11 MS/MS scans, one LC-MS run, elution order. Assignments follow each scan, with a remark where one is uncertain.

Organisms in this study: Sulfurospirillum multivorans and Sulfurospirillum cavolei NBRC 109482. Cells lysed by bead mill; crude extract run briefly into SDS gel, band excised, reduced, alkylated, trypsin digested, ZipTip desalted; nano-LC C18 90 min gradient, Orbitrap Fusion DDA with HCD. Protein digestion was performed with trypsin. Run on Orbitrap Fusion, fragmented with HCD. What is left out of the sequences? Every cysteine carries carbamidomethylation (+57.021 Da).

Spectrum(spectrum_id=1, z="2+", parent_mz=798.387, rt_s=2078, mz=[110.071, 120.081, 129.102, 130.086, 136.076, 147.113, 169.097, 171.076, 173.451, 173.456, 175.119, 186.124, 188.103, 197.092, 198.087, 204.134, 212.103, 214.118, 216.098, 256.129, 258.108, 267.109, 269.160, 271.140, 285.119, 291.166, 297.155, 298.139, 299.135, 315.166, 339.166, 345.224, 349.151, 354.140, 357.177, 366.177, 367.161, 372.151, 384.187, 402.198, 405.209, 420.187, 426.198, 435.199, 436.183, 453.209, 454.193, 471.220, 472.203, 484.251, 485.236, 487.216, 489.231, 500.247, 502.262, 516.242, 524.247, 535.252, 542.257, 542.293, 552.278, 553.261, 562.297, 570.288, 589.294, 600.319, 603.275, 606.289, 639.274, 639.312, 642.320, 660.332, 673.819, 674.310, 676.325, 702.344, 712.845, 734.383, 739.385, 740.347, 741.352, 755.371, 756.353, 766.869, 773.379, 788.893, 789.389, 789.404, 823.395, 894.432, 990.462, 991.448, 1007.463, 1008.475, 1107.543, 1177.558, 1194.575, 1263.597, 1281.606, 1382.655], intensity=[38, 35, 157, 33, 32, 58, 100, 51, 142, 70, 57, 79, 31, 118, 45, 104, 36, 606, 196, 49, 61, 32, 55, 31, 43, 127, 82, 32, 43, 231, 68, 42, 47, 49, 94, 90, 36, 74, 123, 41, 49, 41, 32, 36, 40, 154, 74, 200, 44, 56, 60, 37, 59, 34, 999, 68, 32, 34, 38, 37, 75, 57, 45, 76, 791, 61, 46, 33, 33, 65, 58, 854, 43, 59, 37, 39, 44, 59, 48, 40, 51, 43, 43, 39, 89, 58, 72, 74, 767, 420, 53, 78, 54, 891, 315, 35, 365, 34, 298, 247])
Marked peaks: -
Proposed peptide: no confident match

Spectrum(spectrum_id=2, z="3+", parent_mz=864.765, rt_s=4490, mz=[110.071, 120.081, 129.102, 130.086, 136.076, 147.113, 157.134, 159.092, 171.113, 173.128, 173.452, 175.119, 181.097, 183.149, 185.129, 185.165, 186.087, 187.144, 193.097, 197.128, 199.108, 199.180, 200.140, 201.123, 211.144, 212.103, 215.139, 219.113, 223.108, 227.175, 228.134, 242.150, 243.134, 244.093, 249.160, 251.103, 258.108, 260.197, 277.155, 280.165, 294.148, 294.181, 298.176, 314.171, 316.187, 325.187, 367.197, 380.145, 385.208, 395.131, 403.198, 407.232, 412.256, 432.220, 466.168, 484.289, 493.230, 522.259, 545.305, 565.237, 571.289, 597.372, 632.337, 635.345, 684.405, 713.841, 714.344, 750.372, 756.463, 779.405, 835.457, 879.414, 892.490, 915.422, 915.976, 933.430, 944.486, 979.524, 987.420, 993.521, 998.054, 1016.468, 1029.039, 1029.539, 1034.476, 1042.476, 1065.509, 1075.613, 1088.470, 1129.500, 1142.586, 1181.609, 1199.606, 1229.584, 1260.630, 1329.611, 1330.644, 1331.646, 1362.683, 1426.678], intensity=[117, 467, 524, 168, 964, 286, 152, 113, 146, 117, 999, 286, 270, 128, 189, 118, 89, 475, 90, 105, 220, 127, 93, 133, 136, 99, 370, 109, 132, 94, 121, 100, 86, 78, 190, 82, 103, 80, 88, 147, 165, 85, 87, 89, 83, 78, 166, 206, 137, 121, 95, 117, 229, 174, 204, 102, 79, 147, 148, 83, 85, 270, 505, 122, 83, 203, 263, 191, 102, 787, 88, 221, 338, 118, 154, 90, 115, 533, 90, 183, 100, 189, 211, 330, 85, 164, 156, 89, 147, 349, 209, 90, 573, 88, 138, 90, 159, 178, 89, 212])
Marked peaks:
175.119 y1
432.220 y3
545.305 y4
632.337 y5
779.405 y6
892.490 y7
979.524 y8
1142.586 y9
1199.606 y10
1330.644 y11
484.289 b5
597.372 b6
684.405 b7
944.486 b9
1260.630 b13
879.414 y16-H2O 2+
242.150 int. GAL
120.081 immonium F
136.076 immonium Y
1331.646 y11 isotope
Proposed peptide: KNGALISMESGTAMGYSLFSLQER with an M+2 precursor
Estimated confidence: confident
Elemental formula: C111H180N30O37S2 | Theoretical neutral mass: 2589.2567 Da

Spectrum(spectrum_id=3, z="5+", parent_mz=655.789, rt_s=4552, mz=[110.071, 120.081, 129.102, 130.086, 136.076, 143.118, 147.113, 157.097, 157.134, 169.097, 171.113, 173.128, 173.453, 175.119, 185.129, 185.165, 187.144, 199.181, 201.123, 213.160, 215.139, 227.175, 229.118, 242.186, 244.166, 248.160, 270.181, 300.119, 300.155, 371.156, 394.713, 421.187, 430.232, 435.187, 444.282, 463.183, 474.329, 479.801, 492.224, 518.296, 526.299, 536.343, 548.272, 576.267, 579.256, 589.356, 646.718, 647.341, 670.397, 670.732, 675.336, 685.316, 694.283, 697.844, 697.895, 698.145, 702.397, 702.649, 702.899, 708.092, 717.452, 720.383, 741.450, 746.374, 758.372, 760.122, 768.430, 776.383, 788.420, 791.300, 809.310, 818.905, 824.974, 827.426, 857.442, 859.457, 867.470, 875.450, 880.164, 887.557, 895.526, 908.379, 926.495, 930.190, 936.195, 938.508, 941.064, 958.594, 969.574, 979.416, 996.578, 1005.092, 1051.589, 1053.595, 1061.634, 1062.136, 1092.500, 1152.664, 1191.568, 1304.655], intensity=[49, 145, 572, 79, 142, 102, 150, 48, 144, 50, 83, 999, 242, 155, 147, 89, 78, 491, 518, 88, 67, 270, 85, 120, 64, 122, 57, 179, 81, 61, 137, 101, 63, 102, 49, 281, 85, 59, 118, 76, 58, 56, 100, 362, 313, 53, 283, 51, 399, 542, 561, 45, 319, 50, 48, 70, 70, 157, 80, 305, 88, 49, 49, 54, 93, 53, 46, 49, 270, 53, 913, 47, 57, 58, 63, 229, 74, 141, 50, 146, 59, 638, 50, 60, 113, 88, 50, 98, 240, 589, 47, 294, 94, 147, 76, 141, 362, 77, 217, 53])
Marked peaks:
147.113 y1
248.160 y2
474.329 y4
589.356 y5
717.452 y6
887.557 y8
444.282 y8 2+
958.594 y9
479.801 y9 2+
536.343 y10 2+
941.064 y18 2+
969.574 y19 2+
646.718 y19 3+
1005.092 y20 2+
670.397 y20 3+
1061.634 y21 2+
708.092 y21 3+
760.122 y23 3+
880.164 y27 3+
936.195 y29 3+
227.175 b2
895.526 b9
996.578 b10
1053.595 b11
1152.664 b12
129.102 y1-H2O
130.086 y1-NH3
518.296 b11-H2O 2+
199.181 a2
270.181 int. GVI
371.156 int. PASD
670.732 y20 3+ isotope
1062.136 y21 2+ isotope
Proposed peptide: IILKPASDGTGVIAGGATRPVVELAGIKDILTK with an M+1 precursor
Estimated confidence: confident
Elemental formula: C147H257N39O44 | Theoretical neutral mass: 3272.9072 Da

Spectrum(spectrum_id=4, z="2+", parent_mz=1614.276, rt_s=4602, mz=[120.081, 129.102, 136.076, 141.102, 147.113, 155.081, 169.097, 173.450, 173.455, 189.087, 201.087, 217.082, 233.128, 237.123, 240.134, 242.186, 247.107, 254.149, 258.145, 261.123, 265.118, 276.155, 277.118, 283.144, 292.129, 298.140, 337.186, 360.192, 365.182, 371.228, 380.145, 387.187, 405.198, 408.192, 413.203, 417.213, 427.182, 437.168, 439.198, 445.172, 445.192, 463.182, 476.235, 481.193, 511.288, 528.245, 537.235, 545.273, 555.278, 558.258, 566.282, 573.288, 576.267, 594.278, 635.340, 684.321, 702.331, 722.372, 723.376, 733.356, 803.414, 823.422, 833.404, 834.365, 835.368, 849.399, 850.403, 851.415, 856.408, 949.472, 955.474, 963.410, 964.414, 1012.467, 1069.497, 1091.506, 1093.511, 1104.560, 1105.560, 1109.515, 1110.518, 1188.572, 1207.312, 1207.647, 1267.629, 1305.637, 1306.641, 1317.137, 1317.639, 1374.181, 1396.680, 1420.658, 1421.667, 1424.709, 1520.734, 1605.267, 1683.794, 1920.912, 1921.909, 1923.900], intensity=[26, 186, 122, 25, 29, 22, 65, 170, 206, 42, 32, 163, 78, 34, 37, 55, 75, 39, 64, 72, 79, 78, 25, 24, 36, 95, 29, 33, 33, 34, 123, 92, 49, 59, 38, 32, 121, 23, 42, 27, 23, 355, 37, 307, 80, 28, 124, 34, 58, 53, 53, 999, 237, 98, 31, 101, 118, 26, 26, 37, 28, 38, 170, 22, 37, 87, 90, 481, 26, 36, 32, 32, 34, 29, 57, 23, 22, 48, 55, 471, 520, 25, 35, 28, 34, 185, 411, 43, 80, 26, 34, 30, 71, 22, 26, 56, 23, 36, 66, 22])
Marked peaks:
147.113 y1
276.155 y2
405.198 y3
476.235 y4
573.288 y5
702.331 y6
849.399 y7
1012.467 y8
1109.515 y9
1305.637 y11
1420.658 y12
217.082 b2
380.145 b3
481.193 b4
594.278 b5
722.372 b6
851.415 b7
1104.560 b10
1267.629 b11
1188.572 b20 2+
129.102 y1-H2O
258.145 y2-H2O
387.187 y3-H2O
555.278 y5-H2O
684.321 y6-H2O
1091.506 y9-H2O
463.182 b4-H2O
576.267 b5-H2O
833.404 b7-H2O
189.087 a2
566.282 a5
823.422 a7
141.102 int. PA-CO
155.081 int. PG
169.097 int. PA
201.087 int. AE
233.128 int. PY-CO
237.123 int. YT-CO
242.186 int. IK
247.107 int. YT-H2O
254.149 int. PGV
261.123 int. PY
265.118 int. YT
277.118 int. FE
292.129 int. YQ
298.140 int. EPA
360.192 int. VPY
371.228 int. IKE
408.192 int. PYF
417.213 int. PGVY
427.182 int. EPAE
439.198 int. YQF
537.235 int. PYFE
545.273 int. PGVYQ
733.356 int. PVPYFE
120.081 immonium F
136.076 immonium Y
723.376 b6 isotope
850.403 y7 isotope
1105.560 b10 isotope
1110.518 y9 isotope
1306.641 y11 isotope
1421.667 y12 isotope
Proposed peptide: SEYTIKEPGVYQFYVDPVPYFEPAEEK with an M+3 precursor
Estimated confidence: fairly confident
Not ruled out: SEYTIKEPGVYQ(+0.98)FYVDPVPYFEPAEEK with an M+2 precursor (doubtful)
Deamidation and a 13C precursor both add about 1 Da.
Elemental formula: C153H214N30O47 | Theoretical neutral mass: 3223.5278 Da

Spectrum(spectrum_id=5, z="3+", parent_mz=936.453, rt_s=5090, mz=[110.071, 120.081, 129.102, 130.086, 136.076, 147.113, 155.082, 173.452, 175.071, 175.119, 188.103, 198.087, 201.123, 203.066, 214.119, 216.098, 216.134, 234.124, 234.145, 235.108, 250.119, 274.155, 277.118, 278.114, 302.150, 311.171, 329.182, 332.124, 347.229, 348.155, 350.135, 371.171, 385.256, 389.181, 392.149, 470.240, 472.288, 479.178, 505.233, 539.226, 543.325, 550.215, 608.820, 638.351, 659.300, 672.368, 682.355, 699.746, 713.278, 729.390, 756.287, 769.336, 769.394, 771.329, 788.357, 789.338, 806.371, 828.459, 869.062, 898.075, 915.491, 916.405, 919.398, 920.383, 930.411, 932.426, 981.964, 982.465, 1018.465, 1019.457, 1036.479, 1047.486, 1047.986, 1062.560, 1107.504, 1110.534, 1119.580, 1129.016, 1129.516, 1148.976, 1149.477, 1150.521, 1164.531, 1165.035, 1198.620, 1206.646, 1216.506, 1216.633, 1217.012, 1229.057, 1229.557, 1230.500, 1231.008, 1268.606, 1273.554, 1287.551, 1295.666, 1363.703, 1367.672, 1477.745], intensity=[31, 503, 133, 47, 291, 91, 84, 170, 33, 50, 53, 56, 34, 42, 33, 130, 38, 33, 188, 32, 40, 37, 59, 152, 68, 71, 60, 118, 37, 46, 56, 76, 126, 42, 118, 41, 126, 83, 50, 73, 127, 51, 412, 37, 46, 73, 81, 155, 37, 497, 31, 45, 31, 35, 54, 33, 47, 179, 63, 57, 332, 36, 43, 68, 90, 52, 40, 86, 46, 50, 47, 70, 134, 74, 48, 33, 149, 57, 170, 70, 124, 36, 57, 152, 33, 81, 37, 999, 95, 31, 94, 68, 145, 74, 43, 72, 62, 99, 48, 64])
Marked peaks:
175.119 y1
385.256 y3
472.288 y4
543.325 y5
672.368 y6
729.390 y7
828.459 y8
915.491 y9
1062.560 y10
1119.580 y11
1216.633 y12
608.820 y12 2+
1363.703 y13
682.355 y13 2+
1477.745 y14
216.098 b2
329.182 b3
659.300 b6
806.371 b7
1198.620 y12-H2O
198.087 b2-H2O
311.171 b3-H2O
788.357 b7-H2O
789.338 b7-NH3
188.103 a2
155.082 int. PG
214.119 int. VN
235.108 int. FS
250.119 int. NY-CO
278.114 int. NY
302.150 int. FPG
389.181 int. PGFS
539.226 int. NYNF
120.081 immonium F
136.076 immonium Y
Proposed peptide: NTINDTFM(+15.99)VNYNFPGFSVGEASPLR with an M+1 precursor
Estimated confidence: fairly confident
Elemental formula: C125H184N32O40S | Theoretical neutral mass: 2805.3068 Da

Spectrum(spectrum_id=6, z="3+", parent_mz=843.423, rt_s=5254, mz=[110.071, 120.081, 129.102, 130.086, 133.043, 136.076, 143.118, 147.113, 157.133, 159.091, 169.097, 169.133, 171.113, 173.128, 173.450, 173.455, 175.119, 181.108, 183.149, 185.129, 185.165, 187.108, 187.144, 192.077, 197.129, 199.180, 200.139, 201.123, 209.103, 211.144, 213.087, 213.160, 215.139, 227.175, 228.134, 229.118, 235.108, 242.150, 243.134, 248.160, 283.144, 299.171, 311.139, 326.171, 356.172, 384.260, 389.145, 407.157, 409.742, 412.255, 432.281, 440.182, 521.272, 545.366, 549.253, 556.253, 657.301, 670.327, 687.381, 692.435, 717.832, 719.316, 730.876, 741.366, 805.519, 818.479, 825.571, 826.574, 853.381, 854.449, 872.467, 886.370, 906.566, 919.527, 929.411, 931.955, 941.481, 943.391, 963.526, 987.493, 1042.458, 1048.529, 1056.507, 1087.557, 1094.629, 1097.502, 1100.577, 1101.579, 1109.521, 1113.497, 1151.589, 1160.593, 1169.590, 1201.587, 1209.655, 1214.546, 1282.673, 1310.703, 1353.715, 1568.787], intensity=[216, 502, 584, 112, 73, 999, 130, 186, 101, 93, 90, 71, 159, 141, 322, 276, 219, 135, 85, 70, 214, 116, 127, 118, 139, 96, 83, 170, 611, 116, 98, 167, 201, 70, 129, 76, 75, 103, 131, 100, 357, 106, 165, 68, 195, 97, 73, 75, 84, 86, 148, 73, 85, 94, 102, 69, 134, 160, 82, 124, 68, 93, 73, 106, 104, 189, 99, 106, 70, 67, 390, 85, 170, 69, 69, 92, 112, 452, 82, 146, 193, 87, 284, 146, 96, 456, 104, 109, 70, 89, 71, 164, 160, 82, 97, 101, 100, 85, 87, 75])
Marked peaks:
147.113 y1
248.160 y2
432.281 y4
545.366 y5
692.435 y6
805.519 y7
906.566 y8
1094.629 y10
1209.655 y11
1310.703 y12
1568.787 y14
1160.593 y20 2+
209.103 b2
356.172 b3
556.253 b5
719.316 b6
717.832 b12 2+
129.102 y1-H2O
130.086 y1-NH3
1151.589 y20-H2O 2+
853.381 b15-H2O 2+
181.108 a2
110.071 immonium H
120.081 immonium F
136.076 immonium Y
Proposed peptide: AHFAEYKLEETDGMTLFIALTK
Estimated confidence: fairly confident
Elemental formula: C116H178N26O35S | Theoretical neutral mass: 2527.2669 Da

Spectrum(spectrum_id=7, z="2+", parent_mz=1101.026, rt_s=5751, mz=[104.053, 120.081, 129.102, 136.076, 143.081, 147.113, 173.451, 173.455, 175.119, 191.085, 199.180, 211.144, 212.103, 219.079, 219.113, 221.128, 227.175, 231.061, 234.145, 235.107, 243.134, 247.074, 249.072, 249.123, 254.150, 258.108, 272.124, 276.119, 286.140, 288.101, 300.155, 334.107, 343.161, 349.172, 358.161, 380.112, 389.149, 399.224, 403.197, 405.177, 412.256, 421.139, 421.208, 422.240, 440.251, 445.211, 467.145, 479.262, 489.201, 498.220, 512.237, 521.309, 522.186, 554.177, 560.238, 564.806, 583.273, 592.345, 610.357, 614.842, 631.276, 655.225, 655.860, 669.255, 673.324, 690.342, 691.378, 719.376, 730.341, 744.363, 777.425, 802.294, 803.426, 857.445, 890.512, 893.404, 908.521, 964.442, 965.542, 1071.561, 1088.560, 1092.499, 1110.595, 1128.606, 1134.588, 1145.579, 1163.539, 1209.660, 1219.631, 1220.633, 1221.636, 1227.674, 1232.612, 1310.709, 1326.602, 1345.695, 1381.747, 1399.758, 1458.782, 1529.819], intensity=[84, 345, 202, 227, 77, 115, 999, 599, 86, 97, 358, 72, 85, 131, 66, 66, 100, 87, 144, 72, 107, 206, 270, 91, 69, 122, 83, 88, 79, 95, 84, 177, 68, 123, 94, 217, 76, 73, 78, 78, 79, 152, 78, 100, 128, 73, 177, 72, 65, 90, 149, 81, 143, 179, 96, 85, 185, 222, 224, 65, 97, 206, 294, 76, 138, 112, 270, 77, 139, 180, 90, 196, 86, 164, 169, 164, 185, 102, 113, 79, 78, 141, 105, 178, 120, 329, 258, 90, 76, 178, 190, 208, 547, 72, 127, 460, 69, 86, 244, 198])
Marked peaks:
249.072 y2
380.112 y3
467.145 y4
554.177 y5
655.225 y6
802.294 y7
440.251 b5
610.357 b7
908.521 b10
965.542 b11
1128.606 b12
1227.674 b13
1399.758 b15
231.061 y2-H2O
212.103 b3-H2O
422.240 b5-H2O
479.262 b6-H2O
592.345 b7-H2O
777.425 b9-H2O
890.512 b10-H2O
1110.595 b12-H2O
1209.660 b13-H2O
1310.709 b14-H2O
1381.747 b15-H2O
412.256 a5
258.108 int. TSS-H2O
276.119 int. TSS
334.107 int. SMD
421.139 int. SSMD
421.208 int. GYVT
104.053 immonium M
120.081 immonium F
136.076 immonium Y
Proposed peptide: ATGPLGLGQLGYVTAFTSSMDD
Estimated confidence: confident
Elemental formula: C96H149N23O34S | Theoretical neutral mass: 2200.0358 Da | Termini: one end was not made by the enzyme

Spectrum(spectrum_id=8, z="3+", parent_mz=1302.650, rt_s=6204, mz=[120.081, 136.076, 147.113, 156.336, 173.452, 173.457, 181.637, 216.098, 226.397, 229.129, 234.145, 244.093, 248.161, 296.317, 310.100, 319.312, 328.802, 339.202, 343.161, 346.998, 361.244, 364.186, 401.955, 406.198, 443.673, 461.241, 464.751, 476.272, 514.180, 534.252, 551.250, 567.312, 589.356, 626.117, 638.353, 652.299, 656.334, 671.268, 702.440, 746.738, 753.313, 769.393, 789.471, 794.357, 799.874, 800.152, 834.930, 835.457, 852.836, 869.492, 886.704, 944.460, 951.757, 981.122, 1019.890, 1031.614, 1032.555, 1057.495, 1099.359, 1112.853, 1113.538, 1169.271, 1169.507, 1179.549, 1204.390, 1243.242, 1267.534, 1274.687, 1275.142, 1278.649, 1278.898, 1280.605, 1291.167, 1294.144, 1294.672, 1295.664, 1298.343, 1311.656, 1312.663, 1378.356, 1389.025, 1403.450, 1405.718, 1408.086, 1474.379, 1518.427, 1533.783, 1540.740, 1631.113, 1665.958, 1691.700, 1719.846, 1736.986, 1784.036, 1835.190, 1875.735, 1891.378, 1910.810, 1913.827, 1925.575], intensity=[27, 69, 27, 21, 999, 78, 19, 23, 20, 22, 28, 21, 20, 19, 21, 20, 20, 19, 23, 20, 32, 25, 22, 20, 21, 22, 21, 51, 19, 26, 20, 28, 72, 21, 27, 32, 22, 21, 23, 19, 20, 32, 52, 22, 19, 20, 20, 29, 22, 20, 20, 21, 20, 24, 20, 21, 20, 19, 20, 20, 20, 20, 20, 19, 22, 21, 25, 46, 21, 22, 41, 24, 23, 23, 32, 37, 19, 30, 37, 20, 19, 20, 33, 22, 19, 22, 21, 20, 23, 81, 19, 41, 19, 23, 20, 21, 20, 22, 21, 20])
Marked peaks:
147.113 y1
361.244 y3
476.272 y4
589.356 y5
702.440 y6
789.471 y7
1274.687 y11
216.098 b2
Proposed peptide: SQANSLSQAISNANDGVSIAQIADGAM(+15.99)DEQISILDTIK with an M+1 precursor
Estimated confidence: tentative

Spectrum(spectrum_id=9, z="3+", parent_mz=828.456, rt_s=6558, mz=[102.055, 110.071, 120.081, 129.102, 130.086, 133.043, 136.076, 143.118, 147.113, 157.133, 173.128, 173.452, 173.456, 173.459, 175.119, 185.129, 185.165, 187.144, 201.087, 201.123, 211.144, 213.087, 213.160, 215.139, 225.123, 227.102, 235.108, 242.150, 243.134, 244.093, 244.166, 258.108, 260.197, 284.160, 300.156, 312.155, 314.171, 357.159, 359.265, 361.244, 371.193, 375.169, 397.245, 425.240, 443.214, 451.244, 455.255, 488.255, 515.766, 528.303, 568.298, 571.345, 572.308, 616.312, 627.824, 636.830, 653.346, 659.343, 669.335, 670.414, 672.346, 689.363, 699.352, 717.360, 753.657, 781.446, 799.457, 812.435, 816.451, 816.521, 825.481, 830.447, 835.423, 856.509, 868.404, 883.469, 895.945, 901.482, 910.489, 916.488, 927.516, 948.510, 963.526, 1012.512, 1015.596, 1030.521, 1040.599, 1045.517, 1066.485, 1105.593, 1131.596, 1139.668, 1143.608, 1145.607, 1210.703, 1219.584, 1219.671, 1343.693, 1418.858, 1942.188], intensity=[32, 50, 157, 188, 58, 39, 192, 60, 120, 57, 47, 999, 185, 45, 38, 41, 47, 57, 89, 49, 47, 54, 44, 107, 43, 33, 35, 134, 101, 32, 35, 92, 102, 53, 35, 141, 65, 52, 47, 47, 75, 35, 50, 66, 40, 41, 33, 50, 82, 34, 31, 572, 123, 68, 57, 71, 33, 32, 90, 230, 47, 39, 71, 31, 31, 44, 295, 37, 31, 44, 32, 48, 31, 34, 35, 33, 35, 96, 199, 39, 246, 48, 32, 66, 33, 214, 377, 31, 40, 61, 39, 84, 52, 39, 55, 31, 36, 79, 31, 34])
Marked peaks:
147.113 y1
260.197 y2
359.265 y3
571.345 y5
670.414 y6
799.457 y7
927.516 y8
1040.599 y9
1139.668 y10
1210.703 y11
215.139 b2
375.169 b3
488.255 b4
616.312 b5
717.360 b6
830.447 b7
901.482 b8
1030.521 b9
1143.608 b10
1343.693 b12
129.102 y1-H2O
130.086 y1-NH3
781.446 y7-H2O
910.489 y8-NH3
455.255 y8-H2O 2+
357.159 b3-H2O
699.352 b6-H2O
812.435 b7-H2O
883.469 b8-H2O
1012.512 b9-H2O
187.144 a2
689.363 a6
157.133 int. LA-CO
185.129 int. LA
185.165 int. VI-CO
201.087 int. AE
213.087 int. PD
213.160 int. VI
225.123 int. EL-H2O
242.150 int. LQ
243.134 int. EL
258.108 int. QE
300.156 int. EAV
312.155 int. VPD
314.171 int. LAE
371.193 int. IQE
425.240 int. PDVL
443.214 int. AELE
102.055 immonium E
133.043 immonium C(cam)
Proposed peptide: LTCLQTLAELEAVIQEVPDVLK with an M+1 precursor
Estimated confidence: confident
Elemental formula: C110H188N26O36S | Theoretical neutral mass: 2481.3400 Da

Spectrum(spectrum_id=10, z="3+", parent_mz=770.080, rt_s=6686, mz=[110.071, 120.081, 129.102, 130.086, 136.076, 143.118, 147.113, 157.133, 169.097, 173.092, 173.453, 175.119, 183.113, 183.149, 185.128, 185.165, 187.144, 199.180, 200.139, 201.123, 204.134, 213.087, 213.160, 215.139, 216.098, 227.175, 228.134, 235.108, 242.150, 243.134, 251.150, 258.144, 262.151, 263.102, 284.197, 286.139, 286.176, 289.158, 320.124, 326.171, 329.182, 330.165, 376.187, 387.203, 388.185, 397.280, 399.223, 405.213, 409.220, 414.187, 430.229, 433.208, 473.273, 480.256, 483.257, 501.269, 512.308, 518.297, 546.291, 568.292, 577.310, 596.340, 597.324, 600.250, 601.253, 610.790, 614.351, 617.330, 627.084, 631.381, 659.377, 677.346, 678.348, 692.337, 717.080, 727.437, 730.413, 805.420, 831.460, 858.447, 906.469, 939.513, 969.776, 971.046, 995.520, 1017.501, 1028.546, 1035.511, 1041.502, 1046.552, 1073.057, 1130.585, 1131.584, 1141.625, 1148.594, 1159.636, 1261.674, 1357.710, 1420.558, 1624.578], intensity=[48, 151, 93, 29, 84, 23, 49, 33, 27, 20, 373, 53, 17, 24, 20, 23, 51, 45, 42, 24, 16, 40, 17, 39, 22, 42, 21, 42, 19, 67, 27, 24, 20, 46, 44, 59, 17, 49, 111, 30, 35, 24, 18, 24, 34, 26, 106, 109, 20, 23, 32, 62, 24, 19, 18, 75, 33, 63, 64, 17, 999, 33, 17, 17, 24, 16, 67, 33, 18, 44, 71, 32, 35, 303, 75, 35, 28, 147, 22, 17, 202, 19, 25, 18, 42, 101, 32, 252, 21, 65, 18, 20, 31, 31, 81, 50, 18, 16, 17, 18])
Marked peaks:
175.119 y1
262.151 y2
409.220 y3
480.256 y4
577.310 y5
289.158 y5 2+
692.337 y6
805.420 y7
906.469 y8
1035.511 y9
1148.594 y10
1261.674 y11
263.102 b2
320.124 b3
433.208 b4
546.291 b5
659.377 b6
730.413 b7
831.460 b8
1046.552 b10
1159.636 b11
1017.501 y9-H2O
1130.585 y10-H2O
1357.710 y12-H2O
1028.546 b10-H2O
1141.625 b11-H2O
235.108 a2
405.213 a4
518.297 a5
631.381 a6
157.133 int. IA-CO
169.097 int. PA
173.092 int. AT
185.128 int. IA
187.144 int. TI-CO
199.180 int. LL-CO
200.139 int. NL-CO
213.087 int. DP
215.139 int. TI
216.098 int. TN
227.175 int. LL
228.134 int. NL
243.134 int. LE
284.197 int. GLL
286.139 int. DGL
286.176 int. IAT
326.171 int. IDP
329.182 int. TNL
330.165 int. TID
388.185 int. ATTN
397.280 int. GLLI
399.223 int. DGLL
430.229 int. TTNL
120.081 immonium F
1131.584 y10-H2O isotope
Proposed peptide: FDGLLIATTNLLETIDPAFSR with an M+1 precursor
Estimated confidence: confident
Elemental formula: C105H167N25O33 | Theoretical neutral mass: 2306.2158 Da

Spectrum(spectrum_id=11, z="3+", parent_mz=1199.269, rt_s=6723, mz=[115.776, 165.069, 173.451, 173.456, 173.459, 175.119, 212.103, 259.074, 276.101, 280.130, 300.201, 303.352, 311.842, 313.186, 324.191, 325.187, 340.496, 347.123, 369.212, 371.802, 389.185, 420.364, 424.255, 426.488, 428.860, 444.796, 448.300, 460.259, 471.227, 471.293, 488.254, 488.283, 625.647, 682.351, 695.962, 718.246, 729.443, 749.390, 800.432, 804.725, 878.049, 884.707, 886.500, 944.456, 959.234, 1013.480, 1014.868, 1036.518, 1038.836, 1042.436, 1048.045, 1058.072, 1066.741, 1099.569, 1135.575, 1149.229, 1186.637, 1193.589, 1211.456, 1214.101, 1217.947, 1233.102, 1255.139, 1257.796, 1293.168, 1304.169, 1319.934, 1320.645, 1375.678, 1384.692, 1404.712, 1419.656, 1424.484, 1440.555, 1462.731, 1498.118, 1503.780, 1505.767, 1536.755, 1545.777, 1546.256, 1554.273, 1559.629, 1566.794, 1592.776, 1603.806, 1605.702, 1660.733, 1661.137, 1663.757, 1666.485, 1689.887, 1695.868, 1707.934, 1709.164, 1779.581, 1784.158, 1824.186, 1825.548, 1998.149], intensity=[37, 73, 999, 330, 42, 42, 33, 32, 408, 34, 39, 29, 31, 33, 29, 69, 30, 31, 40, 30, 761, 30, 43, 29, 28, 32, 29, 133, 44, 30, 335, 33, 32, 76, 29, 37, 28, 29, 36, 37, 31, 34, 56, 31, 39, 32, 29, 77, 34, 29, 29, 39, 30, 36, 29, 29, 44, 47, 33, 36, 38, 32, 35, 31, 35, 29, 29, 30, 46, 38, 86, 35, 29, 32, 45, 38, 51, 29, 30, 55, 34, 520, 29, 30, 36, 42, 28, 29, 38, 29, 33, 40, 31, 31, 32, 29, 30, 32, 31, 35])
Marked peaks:
175.119 y1
488.283 y4
886.500 y8
1186.637 y11
1404.712 y13
1503.780 y14
1689.887 y16
1048.045 y19 2+
1603.806 y30 2+
276.101 b2
389.185 b3
488.254 b4
1375.678 y25-NH3 2+
212.103 b2-CH4SO
259.074 b2-NH3
325.187 b3-CH4SO
424.255 b4-CH4SO
471.227 b4-NH3
460.259 a4
Proposed peptide: M(+15.99)QLVPSGVQNVMEAYLESVVSMGKDVIGEELAR with an M+1 precursor
Estimated confidence: fairly confident
Elemental formula: C154H256N40O52S3 | Theoretical neutral mass: 3593.7779 Da